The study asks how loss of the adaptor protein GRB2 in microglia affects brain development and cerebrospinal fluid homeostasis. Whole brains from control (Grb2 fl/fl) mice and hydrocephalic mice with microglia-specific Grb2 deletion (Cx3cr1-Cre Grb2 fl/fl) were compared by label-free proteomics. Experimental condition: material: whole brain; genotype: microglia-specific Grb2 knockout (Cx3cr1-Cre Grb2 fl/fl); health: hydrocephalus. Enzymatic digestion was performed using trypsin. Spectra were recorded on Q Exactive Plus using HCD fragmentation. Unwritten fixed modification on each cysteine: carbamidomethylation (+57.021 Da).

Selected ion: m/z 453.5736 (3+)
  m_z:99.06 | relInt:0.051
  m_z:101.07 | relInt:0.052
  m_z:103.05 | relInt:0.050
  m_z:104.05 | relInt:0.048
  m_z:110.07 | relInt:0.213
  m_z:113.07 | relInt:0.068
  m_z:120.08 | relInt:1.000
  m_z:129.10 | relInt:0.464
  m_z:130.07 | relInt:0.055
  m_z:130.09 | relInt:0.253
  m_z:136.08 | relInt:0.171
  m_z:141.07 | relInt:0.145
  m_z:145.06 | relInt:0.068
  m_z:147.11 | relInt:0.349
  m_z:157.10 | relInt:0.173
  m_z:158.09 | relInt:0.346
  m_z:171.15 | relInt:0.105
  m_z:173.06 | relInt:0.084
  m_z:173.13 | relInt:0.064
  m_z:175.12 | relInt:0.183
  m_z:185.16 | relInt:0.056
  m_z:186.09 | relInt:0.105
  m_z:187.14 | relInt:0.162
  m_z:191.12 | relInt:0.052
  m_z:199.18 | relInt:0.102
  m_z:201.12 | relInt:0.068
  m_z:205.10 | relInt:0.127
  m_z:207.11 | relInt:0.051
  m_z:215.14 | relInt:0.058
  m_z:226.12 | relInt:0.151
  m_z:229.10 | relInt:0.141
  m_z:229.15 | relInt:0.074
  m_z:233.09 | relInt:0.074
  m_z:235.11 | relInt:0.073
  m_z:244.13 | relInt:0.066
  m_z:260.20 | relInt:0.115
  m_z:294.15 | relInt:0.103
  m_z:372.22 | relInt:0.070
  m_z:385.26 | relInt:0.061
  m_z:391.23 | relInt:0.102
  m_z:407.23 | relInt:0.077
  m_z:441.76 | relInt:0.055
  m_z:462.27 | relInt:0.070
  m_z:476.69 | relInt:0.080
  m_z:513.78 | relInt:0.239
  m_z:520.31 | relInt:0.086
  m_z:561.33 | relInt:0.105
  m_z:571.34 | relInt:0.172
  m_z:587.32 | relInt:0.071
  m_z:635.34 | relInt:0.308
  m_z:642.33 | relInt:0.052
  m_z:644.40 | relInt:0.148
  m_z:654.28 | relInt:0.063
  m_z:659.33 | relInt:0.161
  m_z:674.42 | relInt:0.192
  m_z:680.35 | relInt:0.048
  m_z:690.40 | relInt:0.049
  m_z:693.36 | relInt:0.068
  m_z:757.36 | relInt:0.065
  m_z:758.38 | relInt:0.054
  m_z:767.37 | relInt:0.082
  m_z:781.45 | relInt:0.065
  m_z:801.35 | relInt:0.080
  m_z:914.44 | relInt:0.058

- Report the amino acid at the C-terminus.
  Lysine (K)

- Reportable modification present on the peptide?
  No modifications to list.

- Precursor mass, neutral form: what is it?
  Take the m/z, subtract 1.00728, multiply what remains by 3, and you get 1357.699 Da.

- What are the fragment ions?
  - y1 +K, 147.11
- y2 +L, 260.20
- y3^2+ +L, 187.14
- y6 +AEA, 644.40
- y7 +H, 781.45
- y7^2+, 391.23
- y8^2+ +T, 441.76
- y10^2+ +GS, 513.78
- y11^2+ +F, 587.32
- b2 +NA, 186.09
- y1-18, 129.10
- y1-17, 130.09
- a2, 158.09
- immonium H, 110.07
- immonium F, 120.08

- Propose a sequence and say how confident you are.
  1. NAFGSTHAEALLK | 0.99

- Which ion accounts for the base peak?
  The peak at m/z 120.08 is assigned to immonium F, which represents the immonium ion of phenylalanine.

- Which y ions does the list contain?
  y1, y2, y3, y6, y7, y8, y10 and y11.

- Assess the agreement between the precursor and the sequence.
  Compared with the calculated m/z (453.5736), the error amounts to 0.0 ppm.

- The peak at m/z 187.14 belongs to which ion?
  Identity of m/z 187.14: y3^2+ - the last 3 residues (LLK), charge 2+.